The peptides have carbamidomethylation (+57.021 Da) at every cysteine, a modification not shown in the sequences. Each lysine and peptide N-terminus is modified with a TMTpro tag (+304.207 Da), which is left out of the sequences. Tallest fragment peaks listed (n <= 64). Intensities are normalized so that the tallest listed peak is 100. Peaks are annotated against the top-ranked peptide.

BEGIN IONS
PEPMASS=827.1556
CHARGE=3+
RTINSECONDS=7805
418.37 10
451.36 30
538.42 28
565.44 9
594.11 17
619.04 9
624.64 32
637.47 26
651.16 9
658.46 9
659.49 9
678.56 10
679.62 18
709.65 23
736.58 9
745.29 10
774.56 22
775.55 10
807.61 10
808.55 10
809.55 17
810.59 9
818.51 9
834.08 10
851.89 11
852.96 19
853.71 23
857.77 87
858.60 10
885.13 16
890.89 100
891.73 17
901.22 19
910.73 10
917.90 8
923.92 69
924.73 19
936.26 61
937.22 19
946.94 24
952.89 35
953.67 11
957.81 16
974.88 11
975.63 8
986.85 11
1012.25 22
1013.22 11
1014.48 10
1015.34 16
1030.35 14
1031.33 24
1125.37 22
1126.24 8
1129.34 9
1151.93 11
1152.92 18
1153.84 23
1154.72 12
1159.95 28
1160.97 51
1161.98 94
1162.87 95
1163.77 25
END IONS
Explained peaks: 451.36 (y1), 565.44 (y2), 678.56 (y3), 807.61 (y4), 852.96 (y9^2), 910.73 (y10^2), 974.88 (y11^2), 1031.33 (y12^2), 418.37 (b1), 774.56 (b4), 901.22 (b10^2), 957.81 (b11^2), 1014.48 (b12^2), 775.55 (b4 M+1)
Peptide call: LLQDFFNGKELNK as its M+1 isotope [uncertain]

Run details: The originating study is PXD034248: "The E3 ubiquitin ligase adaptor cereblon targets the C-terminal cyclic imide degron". The sample comes from Homo sapiens. The peptides result from digestion with trypsin. Fragmentation: CID. Fragment masses are of low resolution, good to about 0.5 m/z.